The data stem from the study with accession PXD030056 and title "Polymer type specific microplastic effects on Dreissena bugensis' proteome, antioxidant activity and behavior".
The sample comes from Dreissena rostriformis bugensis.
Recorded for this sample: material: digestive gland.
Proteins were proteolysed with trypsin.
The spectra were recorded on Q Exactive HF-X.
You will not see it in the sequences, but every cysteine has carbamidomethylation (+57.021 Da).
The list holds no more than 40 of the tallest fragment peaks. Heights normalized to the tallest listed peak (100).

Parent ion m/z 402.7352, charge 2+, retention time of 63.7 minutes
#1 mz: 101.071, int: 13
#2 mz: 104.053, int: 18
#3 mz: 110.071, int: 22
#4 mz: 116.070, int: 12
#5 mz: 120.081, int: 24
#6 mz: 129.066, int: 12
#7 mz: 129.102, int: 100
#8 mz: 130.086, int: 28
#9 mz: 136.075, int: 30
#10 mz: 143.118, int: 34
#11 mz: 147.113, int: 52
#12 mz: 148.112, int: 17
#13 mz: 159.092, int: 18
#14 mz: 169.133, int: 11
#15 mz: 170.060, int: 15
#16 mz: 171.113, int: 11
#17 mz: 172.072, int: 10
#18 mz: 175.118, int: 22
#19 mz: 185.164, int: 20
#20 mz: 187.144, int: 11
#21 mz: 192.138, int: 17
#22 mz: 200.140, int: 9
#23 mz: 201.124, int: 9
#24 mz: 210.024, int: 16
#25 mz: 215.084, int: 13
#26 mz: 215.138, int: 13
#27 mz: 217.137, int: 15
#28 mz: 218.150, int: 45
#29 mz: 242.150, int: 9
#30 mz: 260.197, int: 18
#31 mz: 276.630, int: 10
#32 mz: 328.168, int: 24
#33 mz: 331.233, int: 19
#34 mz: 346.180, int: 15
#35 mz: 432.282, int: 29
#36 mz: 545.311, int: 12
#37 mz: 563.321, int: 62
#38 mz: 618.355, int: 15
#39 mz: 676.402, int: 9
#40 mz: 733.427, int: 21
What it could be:
#1 AGIMTLAK (prob. 0.99)
Mods: none
Chemical formula: C35H65N9O10S
Error: -2.1 ppm
Intensity explained: 57%
Bond coverage: 7 of 7
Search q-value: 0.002
Neutral mass: 803.456 Da
Order taken from the database: none
Peak identities:
#1 mz: 101.071, int: 13 "a2"
#2 mz: 104.053, int: 18 "immonium M"
#3 mz: 110.071, int: 22 "n/a"
#4 mz: 116.070, int: 12 "n/a"
#5 mz: 120.081, int: 24 "n/a"
#6 mz: 129.066, int: 12 "b2"
#7 mz: 129.102, int: 100 "y1-H2O"
#8 mz: 130.086, int: 28 "y1-NH3"
#9 mz: 136.075, int: 30 "n/a"
#10 mz: 143.118, int: 34 "n/a"
#11 mz: 147.113, int: 52 "y1"
#12 mz: 148.112, int: 17 "n/a"
#13 mz: 159.092, int: 18 "n/a"
#14 mz: 169.133, int: 11 "n/a"
#15 mz: 170.060, int: 15 "n/a"
#16 mz: 171.113, int: 11 "n/a"
#17 mz: 172.072, int: 10 "n/a"
#18 mz: 175.118, int: 22 "n/a"
#19 mz: 185.164, int: 20 "n/a"
#20 mz: 187.144, int: 11 "n/a"
#21 mz: 192.138, int: 17 "n/a"
#22 mz: 200.140, int: 9 "y2-H2O"
#23 mz: 201.124, int: 9 "y2-NH3"
#24 mz: 210.024, int: 16 "n/a"
#25 mz: 215.084, int: 13 "n/a"
#26 mz: 215.138, int: 13 "n/a"
#27 mz: 217.137, int: 15 "n/a"
#28 mz: 218.150, int: 45 "y2"
#29 mz: 242.150, int: 9 "b3"
#30 mz: 260.197, int: 18 "n/a"
#31 mz: 276.630, int: 10 "n/a"
#32 mz: 328.168, int: 24 "IMT-H2O internal"
#33 mz: 331.233, int: 19 "y3"
#34 mz: 346.180, int: 15 "IMT internal"
#35 mz: 432.282, int: 29 "y4"
#36 mz: 545.311, int: 12 "y5-H2O"
#37 mz: 563.321, int: 62 "y5"
#38 mz: 618.355, int: 15 "n/a"
#39 mz: 676.402, int: 9 "y6"
#40 mz: 733.427, int: 21 "y7"